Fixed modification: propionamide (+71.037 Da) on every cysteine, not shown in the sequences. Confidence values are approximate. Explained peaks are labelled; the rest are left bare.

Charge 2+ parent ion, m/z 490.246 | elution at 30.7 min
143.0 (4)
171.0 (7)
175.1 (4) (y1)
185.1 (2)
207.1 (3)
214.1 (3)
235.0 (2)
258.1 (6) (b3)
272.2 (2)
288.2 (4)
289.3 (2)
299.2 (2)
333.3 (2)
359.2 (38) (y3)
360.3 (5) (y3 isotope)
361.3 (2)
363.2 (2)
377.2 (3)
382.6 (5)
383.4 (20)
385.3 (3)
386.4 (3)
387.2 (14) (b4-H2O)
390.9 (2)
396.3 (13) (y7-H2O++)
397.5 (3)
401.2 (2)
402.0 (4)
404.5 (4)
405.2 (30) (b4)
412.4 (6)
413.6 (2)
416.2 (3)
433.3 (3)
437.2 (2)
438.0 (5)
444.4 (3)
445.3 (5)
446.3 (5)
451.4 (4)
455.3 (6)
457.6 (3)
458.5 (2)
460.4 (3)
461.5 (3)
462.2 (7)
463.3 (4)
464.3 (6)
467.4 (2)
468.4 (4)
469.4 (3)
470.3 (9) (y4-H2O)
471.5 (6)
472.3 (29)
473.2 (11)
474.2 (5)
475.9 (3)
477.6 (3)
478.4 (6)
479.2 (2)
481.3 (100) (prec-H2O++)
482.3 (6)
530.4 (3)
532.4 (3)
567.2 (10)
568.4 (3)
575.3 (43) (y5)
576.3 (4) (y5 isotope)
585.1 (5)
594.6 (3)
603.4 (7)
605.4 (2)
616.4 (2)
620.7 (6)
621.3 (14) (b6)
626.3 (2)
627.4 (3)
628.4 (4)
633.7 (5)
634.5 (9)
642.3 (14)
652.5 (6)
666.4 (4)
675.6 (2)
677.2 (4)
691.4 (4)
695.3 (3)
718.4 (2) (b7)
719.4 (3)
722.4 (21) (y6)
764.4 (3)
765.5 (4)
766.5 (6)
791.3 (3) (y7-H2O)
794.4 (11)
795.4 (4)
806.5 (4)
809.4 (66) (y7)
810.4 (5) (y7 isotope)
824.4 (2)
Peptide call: GISFSEPSR (0.99)
PTMs: none; Formula: C42H66N12O15; Bonds covered: 6 of 8; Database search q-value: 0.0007; Neutral mass: 978.477 Da

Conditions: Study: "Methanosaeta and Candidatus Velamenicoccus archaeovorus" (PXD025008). Recorded for this sample: run type: fraction series; organism: Methanosaeta and Candidatus Velamenicoccus archaeovorus (enrichment culture); material: cells; medium: methanogenic medium with limonene as carbon source; extract: 10 000 S pellet (10kS cells); fraction: gel slice 02. The protein sample was treated with trypsin for digestion. The instrument in this experiment was LTQ Orbitrap Velos; ions were fragmented by CID. MS2 resolution: low (0.5 m/z tolerance).